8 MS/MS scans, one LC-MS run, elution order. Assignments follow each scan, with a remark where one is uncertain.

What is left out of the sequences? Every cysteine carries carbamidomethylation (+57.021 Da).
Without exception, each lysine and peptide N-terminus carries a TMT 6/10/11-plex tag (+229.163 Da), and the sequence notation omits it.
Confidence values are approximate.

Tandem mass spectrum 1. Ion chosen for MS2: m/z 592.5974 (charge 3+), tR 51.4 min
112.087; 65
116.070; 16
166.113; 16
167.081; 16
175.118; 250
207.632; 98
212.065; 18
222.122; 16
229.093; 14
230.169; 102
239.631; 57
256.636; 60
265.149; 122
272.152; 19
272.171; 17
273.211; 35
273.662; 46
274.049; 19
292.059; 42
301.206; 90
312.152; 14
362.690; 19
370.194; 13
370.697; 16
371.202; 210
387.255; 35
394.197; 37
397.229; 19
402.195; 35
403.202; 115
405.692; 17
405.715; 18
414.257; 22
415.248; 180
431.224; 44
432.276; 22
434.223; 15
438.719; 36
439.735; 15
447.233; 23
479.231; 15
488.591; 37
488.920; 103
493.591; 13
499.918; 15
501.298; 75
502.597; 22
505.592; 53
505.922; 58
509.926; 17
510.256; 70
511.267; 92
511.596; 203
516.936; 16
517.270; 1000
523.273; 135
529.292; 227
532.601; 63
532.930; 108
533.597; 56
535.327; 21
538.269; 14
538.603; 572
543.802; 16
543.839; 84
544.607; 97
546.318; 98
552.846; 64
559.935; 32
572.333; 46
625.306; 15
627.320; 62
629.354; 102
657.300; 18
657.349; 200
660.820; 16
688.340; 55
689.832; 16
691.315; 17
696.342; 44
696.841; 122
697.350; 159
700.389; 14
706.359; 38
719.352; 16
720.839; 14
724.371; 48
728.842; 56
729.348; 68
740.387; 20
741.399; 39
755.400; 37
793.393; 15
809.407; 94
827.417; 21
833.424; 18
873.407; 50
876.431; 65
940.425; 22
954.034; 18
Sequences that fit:
  ANNQM[Oxidation]S[Phospho]PTEM[Oxidation]RR - secure
Theoretical neutral mass: 1774.7695 Da
Backbone bonds with an ion: 8 of 11
Assigned peaks:
175.118 → y1+ +R
166.113 → y2++ +R
239.631 → y3++ +M[Oxidation]
403.202 → y6++ +PTE
301.206 → b1+ +A
415.248 → b2+ +N
529.292 → b3+ +N
657.349 → b4+ +Q
414.257 → y3-CH4SO+
207.632 → y3-CH4SO++
691.315 → y5-NH3+
741.399 → y6-CH4SO+
371.202 → y6-CH4SO++
394.197 → y6-H2O++
740.387 → b5-CH4SO+
873.407 → b6-H3PO4+
273.211 → a1+
387.255 → a2+
501.298 → a3+
629.354 → a4+
559.935 → precursor-H3PO4+++
112.087 → Imm-R-NH3
230.169 → tag ion

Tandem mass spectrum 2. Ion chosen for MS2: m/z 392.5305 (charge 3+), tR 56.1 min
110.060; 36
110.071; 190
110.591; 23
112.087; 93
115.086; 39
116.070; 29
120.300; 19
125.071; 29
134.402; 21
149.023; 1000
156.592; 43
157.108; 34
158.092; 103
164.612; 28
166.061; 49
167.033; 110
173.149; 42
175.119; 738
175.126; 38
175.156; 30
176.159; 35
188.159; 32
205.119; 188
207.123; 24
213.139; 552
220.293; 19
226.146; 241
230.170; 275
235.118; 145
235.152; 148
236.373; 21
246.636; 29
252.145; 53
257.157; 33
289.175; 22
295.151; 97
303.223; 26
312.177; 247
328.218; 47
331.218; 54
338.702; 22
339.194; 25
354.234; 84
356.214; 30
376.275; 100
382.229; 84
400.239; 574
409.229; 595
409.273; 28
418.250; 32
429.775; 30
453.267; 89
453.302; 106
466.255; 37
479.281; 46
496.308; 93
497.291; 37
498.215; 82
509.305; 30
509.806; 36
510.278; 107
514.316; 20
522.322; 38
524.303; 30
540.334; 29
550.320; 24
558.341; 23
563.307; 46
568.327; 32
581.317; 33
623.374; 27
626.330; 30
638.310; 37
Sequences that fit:
  TS[Phospho]PATPHR - secure
Theoretical neutral mass: 1174.5699 Da
Backbone bonds with an ion: 7 of 7
Assigned peaks:
175.119 → y1+ +R
312.177 → y2+ +H
156.592 → y2++
409.229 → y3+ +P
205.119 → y3++
510.278 → y4+ +T
581.317 → y5+ +A
331.218 → b1+ +T
498.215 → b2+ +S[Phospho]
157.108 → y1-H2O+
158.092 → y1-NH3+
295.151 → y2-NH3+
246.636 → y4-H2O++
563.307 → y5-H2O+
400.239 → b2-H3PO4+
497.291 → b3-H3PO4+
568.327 → b4-H3PO4+
303.223 → a1+
207.123 → int PH-CO
235.118 → int PH
110.071 → Imm-H
112.087 → Imm-R-NH3
230.170 → tag ion

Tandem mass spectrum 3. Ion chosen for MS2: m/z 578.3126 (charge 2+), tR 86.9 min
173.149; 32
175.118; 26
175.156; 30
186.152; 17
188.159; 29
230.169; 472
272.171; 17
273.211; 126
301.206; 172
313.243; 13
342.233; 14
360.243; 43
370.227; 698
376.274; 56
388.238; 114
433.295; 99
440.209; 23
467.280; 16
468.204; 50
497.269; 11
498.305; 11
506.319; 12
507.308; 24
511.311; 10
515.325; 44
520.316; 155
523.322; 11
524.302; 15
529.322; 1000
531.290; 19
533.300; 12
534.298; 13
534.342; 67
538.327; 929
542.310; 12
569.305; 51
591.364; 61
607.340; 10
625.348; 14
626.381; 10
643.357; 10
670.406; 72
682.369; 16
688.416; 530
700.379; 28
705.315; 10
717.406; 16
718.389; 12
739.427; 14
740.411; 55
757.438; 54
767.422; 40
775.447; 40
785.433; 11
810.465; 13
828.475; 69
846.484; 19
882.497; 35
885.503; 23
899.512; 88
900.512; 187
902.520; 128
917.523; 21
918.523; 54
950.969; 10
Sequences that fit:
  AS[Phospho]PGTGK - secure
Theoretical neutral mass: 1154.6102 Da
Backbone bonds with an ion: 6 of 6
Assigned peaks:
376.274 → y1+ +K
433.295 → y2+ +G
534.342 → y3+ +T
591.364 → y4+ +G
688.416 → y5+ +P
301.206 → b1+ +A
468.204 → b2+ +S[Phospho]
670.406 → y5-H2O+
757.438 → y6-H3PO4+
370.227 → b2-H3PO4+
467.280 → b3-H3PO4+
524.302 → b4-H3PO4+
625.348 → b5-H3PO4+
705.315 → b5-H2O+
682.369 → b6-H3PO4+
273.211 → a1+
440.209 → a2+
529.322 → precursor-H3PO4++
569.305 → precursor-H2O++
230.169 → tag ion

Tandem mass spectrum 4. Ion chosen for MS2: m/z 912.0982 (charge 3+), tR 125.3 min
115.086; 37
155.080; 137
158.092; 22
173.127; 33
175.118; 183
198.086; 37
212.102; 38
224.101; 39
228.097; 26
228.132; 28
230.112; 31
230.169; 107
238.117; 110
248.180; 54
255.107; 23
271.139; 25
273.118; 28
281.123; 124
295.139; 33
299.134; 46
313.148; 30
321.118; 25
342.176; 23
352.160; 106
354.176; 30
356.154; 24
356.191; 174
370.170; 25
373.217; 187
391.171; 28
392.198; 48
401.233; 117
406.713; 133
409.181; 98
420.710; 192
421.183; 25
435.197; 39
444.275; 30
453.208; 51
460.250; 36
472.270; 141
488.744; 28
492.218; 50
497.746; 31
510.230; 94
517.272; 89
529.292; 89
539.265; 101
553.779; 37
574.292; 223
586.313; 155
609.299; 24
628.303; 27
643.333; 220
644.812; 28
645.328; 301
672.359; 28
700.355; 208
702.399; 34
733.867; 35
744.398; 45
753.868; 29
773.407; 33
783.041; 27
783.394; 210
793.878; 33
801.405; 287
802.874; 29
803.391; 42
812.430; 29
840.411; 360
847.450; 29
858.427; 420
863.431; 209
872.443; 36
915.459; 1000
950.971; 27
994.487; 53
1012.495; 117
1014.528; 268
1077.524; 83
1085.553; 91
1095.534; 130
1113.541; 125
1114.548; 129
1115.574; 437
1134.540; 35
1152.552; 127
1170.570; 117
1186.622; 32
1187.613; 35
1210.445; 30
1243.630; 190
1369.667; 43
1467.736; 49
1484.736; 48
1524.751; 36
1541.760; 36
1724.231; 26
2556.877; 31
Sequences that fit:
  GNAGGGGT[Phospho]GPGTGPGSGATVGGGVAGGSPTR - secure
Theoretical neutral mass: 2733.2671 Da
Backbone bonds with an ion: 20 of 30
Assigned peaks:
175.118 → y1+ +R
373.217 → y3+ +PT
460.250 → y4+ +S
517.272 → y5+ +G
574.292 → y6+ +G
645.328 → y7+ +A
744.398 → y8+ +V
915.459 → y11+ +GGG
1014.528 → y12+ +V
1115.574 → y13+ +T
1186.622 → y14+ +A
1243.630 → y15+ +G
1484.736 → y18+ +PGS
1541.760 → y19+ +G
401.233 → b2+ +GN
472.270 → b3+ +A
529.292 → b4+ +G
586.313 → b5+ +G
643.333 → b6+ +G
700.355 → b7+ +G
158.092 → y1-NH3+
356.191 → y3-NH3+
628.303 → y7-NH3+
1369.667 → y17-H2O+
733.867 → y18-H2O++
783.394 → b8-H3PO4+
840.411 → b9-H3PO4+
994.487 → b11-H3PO4+
1095.534 → b12-H3PO4+
1152.552 → b13-H3PO4+
444.275 → a3+
672.359 → a7+
155.080 → int GP
212.102 → int GPG
228.132 → int GVA
230.112 → int GAT
271.139 → int VGGG
273.118 → int GSGA
299.134 → int GPGS
313.148 → int GPGT
370.170 → int PGSGA
230.169 → tag ion

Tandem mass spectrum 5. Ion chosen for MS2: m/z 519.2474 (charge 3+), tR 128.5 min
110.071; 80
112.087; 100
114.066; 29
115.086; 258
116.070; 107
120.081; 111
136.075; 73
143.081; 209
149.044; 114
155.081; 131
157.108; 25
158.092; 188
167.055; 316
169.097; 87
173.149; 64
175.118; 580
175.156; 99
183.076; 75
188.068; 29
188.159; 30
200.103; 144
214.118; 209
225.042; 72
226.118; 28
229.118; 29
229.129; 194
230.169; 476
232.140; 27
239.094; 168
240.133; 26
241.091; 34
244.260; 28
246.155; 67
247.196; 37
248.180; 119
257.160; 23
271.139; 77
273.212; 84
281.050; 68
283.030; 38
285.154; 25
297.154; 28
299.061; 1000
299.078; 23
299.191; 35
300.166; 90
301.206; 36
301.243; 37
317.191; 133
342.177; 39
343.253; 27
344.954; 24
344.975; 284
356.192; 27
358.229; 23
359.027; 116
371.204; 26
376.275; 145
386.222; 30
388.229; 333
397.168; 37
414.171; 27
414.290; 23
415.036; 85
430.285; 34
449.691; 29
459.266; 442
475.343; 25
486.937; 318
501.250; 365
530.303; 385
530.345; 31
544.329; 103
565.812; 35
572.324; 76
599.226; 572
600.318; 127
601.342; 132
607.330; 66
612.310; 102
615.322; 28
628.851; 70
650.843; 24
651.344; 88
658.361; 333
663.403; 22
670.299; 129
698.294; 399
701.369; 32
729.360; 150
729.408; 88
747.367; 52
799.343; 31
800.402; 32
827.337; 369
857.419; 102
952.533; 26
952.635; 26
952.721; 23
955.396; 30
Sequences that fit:
  S[Phospho]SDVEAGAAAAAAR - uncertain
  SS[Phospho]DVEAGAAAAAAR - outside chance
These differ only in where the modification sits.
Assigned peaks (first sequence):
175.118 → y1+ +R
246.155 → y2+ +A
317.191 → y3+ +A
388.229 → y4+ +A
459.266 → y5+ +A
530.303 → y6+ +A
601.342 → y7+ +A
658.361 → y8+ +G
397.168 → b1+ +S[Phospho]
599.226 → b3+ +SD
698.294 → b4+ +V
827.337 → b5+ +E
955.396 → b7+ +AG
157.108 → y1-H2O+
158.092 → y1-NH3+
229.129 → y2-NH3+
300.166 → y3-NH3+
371.204 → y4-NH3+
386.222 → b2-H3PO4+
501.250 → b3-H3PO4+
600.318 → b4-H3PO4+
729.360 → b5-H3PO4+
800.402 → b6-H3PO4+
857.419 → b7-H3PO4+
670.299 → a4+
799.343 → a5+
115.086 → int AA-CO
143.081 → int AA
200.103 → int AGA
214.118 → int AAA
229.118 → int VE
271.139 → int AGAA
285.154 → int AAAA
112.087 → Imm-R-NH3
230.169 → tag ion

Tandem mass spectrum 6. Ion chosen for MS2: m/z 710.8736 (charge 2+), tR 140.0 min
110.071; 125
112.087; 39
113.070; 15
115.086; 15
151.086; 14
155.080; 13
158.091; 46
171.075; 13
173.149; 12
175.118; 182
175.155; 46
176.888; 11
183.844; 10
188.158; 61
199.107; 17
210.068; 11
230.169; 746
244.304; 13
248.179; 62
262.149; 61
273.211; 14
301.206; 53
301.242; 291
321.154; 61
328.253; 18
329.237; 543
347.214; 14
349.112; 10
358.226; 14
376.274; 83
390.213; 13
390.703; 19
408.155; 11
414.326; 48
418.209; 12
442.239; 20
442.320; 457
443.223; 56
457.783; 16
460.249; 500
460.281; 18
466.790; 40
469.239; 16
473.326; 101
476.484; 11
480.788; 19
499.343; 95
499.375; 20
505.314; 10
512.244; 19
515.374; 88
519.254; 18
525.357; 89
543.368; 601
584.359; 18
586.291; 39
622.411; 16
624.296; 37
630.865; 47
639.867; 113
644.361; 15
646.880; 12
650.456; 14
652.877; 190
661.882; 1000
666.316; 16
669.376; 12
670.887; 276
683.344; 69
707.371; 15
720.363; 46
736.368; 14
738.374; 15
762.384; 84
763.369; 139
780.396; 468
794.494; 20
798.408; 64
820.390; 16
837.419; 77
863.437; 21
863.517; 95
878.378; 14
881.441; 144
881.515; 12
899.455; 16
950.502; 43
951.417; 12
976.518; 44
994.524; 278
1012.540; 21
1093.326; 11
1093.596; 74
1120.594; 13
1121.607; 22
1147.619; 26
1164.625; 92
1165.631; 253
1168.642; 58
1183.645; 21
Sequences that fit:
  VLTPPGS[Phospho]PTSR - secure
Theoretical neutral mass: 1419.7326 Da
Backbone bonds with an ion: 7 of 10
Assigned peaks:
175.118 → y1+ +R
262.149 → y2+ +S
460.249 → y4+ +PT
878.378 → y8+
329.237 → b1+ +V
442.320 → b2+ +L
543.368 → b3+ +T
794.494 → b6+ +PPG
158.091 → y1-NH3+
442.239 → y4-H2O+
443.223 → y4-NH3+
586.291 → y6-H3PO4+
683.344 → y7-H3PO4+
780.396 → y8-H3PO4+
390.703 → y8-H3PO4++
881.441 → y9-H3PO4+
994.524 → y10-H3PO4+
525.357 → b3-H2O+
622.411 → b4-H2O+
863.517 → b7-H3PO4+
301.242 → a1+
414.326 → a2+
515.374 → a3+
661.882 → precursor-H3PO4++
155.080 → int PG
199.107 → int TP
112.087 → Imm-R-NH3
230.169 → tag ion

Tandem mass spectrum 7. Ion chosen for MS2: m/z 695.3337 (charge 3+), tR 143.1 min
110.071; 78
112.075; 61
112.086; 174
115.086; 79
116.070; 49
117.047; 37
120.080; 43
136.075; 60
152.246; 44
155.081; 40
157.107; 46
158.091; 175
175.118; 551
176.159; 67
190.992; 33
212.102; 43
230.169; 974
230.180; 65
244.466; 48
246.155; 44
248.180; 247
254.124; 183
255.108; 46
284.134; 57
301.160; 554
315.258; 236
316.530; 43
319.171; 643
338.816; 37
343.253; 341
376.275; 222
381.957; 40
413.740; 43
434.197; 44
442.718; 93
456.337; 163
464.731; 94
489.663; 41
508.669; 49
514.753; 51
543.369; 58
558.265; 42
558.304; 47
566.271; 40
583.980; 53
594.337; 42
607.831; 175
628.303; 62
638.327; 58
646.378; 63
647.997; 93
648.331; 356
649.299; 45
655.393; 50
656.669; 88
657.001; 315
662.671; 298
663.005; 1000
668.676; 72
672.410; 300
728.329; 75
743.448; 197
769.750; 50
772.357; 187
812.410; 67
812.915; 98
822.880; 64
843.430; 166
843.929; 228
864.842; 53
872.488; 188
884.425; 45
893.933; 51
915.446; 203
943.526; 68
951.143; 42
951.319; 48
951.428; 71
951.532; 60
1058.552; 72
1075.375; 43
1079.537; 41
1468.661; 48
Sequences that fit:
  LISEAEADRPTS[Phospho]ADGSR - uncertain
  LISEAEADRPT[Phospho]SADGSR - outside chance
  LISEAEADRPTSADGS[Phospho]R - outside chance
These differ only in where the modification sits.
Assigned peaks (first sequence):
175.118 → y1+ +R
319.171 → y3+ +GS
434.197 → y4+ +D
343.253 → b1+ +L
456.337 → b2+ +I
543.369 → b3+ +S
672.410 → b4+ +E
743.448 → b5+ +A
872.488 → b6+ +E
943.526 → b7+ +A
1058.552 → b8+ +D
607.831 → b9++ +R
157.107 → y1-H2O+
158.091 → y1-NH3+
301.160 → y3-H2O+
772.357 → y8-H3PO4+
464.731 → y9-H3PO4++
315.258 → a1+
662.671 → precursor-H3PO4+++
112.086 → Imm-R-NH3
230.169 → tag ion

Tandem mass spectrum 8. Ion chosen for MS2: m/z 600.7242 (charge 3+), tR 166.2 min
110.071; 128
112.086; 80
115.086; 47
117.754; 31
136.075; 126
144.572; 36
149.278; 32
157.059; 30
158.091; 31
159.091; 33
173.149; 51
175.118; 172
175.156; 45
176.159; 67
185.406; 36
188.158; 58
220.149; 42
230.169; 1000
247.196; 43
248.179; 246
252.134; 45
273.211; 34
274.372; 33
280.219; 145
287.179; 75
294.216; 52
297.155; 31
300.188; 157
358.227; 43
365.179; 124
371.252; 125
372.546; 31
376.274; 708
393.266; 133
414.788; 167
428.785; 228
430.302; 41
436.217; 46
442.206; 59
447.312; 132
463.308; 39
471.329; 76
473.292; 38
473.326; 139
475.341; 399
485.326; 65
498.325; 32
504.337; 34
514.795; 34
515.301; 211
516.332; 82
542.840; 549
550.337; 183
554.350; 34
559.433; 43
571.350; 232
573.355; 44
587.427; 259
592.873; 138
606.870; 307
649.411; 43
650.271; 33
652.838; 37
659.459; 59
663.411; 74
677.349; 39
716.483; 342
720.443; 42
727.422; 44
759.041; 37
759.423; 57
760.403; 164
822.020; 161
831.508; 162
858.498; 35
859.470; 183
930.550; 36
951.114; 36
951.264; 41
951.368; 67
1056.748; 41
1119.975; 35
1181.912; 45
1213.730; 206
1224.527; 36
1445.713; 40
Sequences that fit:
  KPTALDGALVK - secure
Theoretical neutral mass: 1799.1489 Da
Backbone bonds with an ion: 9 of 10
Assigned peaks:
376.274 → y1+ +K
475.341 → y2+ +V
659.459 → y4+ +AL
716.483 → y5+ +G
831.508 → y6+ +D
1213.730 → y10+
587.427 → b1+ +K
294.216 → b1++
393.266 → b3++ +PT
428.785 → b4++ +A
485.326 → b5++ +L
542.840 → b6++ +D
571.350 → b7++ +G
606.870 → b8++ +A
663.411 → b9++ +L
559.433 → a1+
230.169 → tag ion

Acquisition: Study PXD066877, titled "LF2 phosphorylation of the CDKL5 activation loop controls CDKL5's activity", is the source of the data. The biological source of the sample is Chlamydomonas reinhardtii. Sample details: method: TMT 6-plex, Q Exactive Plus. The proteins underwent trypsin digestion. The spectra were recorded with HCD fragmentation.